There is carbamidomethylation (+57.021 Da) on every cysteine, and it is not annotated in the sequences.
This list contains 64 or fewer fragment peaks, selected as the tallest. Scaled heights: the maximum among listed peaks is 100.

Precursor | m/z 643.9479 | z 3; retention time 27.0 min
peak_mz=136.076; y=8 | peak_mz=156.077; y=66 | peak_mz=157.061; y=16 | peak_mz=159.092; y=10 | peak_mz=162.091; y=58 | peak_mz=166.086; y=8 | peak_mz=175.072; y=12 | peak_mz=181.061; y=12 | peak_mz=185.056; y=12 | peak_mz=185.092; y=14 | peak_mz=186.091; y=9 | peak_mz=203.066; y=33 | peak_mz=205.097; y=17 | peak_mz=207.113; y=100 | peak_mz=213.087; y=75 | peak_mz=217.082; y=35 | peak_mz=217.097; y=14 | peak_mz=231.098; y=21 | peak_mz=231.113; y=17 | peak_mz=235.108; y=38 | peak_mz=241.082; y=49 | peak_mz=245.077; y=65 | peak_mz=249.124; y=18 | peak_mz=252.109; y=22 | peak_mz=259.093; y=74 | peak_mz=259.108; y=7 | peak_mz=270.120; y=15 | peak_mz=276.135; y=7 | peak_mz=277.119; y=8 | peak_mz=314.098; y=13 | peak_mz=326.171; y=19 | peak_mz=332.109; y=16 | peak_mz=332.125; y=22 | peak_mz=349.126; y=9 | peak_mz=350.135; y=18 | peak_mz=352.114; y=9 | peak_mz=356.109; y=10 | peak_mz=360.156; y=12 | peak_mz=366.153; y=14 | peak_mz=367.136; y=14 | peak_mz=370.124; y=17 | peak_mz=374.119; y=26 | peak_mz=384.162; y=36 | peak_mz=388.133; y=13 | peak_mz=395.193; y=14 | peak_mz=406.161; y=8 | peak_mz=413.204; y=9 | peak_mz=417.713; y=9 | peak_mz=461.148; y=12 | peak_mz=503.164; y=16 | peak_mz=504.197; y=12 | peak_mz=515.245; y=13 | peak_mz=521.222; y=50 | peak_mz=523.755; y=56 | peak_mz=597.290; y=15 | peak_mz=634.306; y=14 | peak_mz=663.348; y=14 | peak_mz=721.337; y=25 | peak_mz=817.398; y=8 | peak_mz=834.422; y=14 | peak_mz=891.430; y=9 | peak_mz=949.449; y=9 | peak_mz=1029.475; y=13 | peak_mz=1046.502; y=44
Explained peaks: 156.077 = y1 +H; 270.120 = y2 +N; 384.162 = y3 +N; 521.222 = y4 +H; 634.306 = y5 +L; 721.337 = y6 +S; 834.422 = y7 +L; 417.713 = y7^2+; 949.449 = y8 +D; 1046.502 = y9 +P; 523.755 = y9^2+; 597.290 = y10^2+ +F; 235.108 = b2 +FS; 350.135 = b3 +D; 252.109 = y2-18; 366.153 = y3-18; 367.136 = y3-17; 504.197 = y4-17; 817.398 = y7-17; 1029.475 = y9-17; 515.245 = y9-17^2+; 217.097 = b2-18; 332.125 = b3-18; 207.113 = a2; 175.072 = int. SD-28; 185.056 = int. SD-18; 185.092 = int. PD-28; 203.066 = int. SD; 213.087 = int. PD; 217.082 = int. DE-28; 231.098 = int. EE-28; 241.082 = int. EE-18; 245.077 = int. DE; 249.124 = int. EF-28; 259.093 = int. EE; 259.108 = int. EF-18; 277.119 = int. EF; 314.098 = int. SDE-18; 326.171 = int. PDL; 332.109 = int. SDE; 356.109 = int. DEE-18; 360.156 = int. FPD; 370.124 = int. EEE-18; 374.119 = int. DEE; 388.133 = int. EEE; 406.161 = int. EEF; 413.204 = int. PDLS; 461.148 = int. SDEE; 503.164 = int. DEEE; 663.348 = int. PDLSLH
Top hit: FSDEEEFPDLSLHNNH (99%)
Elemental formula: C84H116N22O31
Monoisotopic mass: 1928.8177 Da
Precursor mass error: +2.2 ppm
Explained intensity: 86%
Backbone bonds with an ion: 12 of 15
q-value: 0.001
Neutral mass: 1928.822 Da
Specificity: one end was not made by the enzyme
Order not shown by the fragments: F1-S2

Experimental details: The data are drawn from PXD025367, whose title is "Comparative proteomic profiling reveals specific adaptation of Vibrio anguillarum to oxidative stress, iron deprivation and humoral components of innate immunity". The study examines how the fish pathogen Vibrio anguillarum adapts its proteome to conditions mimicking vibriosis: growth phase, oxidative stress, iron limitation and exposure to salmon serum (complement). Cell pellets and secretomes were profiled by label-free proteomics. Sample details: organism: Vibrio anguillarum. Cleaved with trypsin. Fragmentation: HCD; instrument: Q Exactive.